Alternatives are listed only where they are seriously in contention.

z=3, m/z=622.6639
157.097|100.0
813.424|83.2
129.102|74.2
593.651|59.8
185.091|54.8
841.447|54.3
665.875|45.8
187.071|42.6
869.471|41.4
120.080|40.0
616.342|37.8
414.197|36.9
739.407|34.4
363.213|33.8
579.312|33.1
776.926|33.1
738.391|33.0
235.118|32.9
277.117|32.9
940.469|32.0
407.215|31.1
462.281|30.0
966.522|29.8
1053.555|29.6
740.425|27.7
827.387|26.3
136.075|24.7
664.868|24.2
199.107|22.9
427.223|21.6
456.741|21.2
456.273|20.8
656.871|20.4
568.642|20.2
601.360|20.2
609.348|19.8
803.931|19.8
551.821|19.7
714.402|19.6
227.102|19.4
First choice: SPEDLERLLPHKVFEG [90%]
Modifications: none
Theoretical neutral mass: 1864.9683 Da
Explained intensity: 63%
Bonds covered: 7 of 15
Protein's organism: Homo sapiens
Precursor neutral mass: 1864.970 Da
Order not shown by the fragments: D4-R7, P10-H11, K12-G16
Annotated peaks:
157.097|100.0 a2
813.424|83.2 y7
129.102|74.2 n/a
593.651|59.8 y15^3
185.091|54.8 b2
841.447|54.3 y14^2
665.875|45.8 n/a
187.071|42.6 y2-H2O
869.471|41.4 n/a
120.080|40.0 immonium F
616.342|37.8 n/a
414.197|36.9 b7^2
739.407|34.4 n/a
363.213|33.8 PHK internal
579.312|33.1 y5
776.926|33.1 y13^2
738.391|33.0 PHKVFE internal
235.118|32.9 PH internal
277.117|32.9 FE internal
940.469|32.0 b8
407.215|31.1 y7^2
462.281|30.0 PHKV internal
966.522|29.8 n/a
1053.555|29.6 b9
740.425|27.7 n/a
827.387|26.3 b7
136.075|24.7 n/a
664.868|24.2 n/a
199.107|22.9 PE-CO internal
427.223|21.6 n/a
456.741|21.2 n/a
456.273|20.8 n/a
656.871|20.4 n/a
568.642|20.2 n/a
601.360|20.2 n/a
609.348|19.8 PHKVF internal
803.931|19.8 n/a
551.821|19.7 n/a
714.402|19.6 n/a
227.102|19.4 PE internal

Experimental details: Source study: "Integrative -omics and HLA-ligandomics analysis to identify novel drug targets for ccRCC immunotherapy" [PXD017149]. Sample from Homo sapiens. Sample details: material: tumor tissue; clinical group: clear cell renal cell carcinoma; extract: HLA class II peptides (Tü39 and L243 immunoprecipitation). There was no protease digestion in this experiment. Tandem mass spectra were obtained on LTQ Orbitrap by means of HCD fragmentation.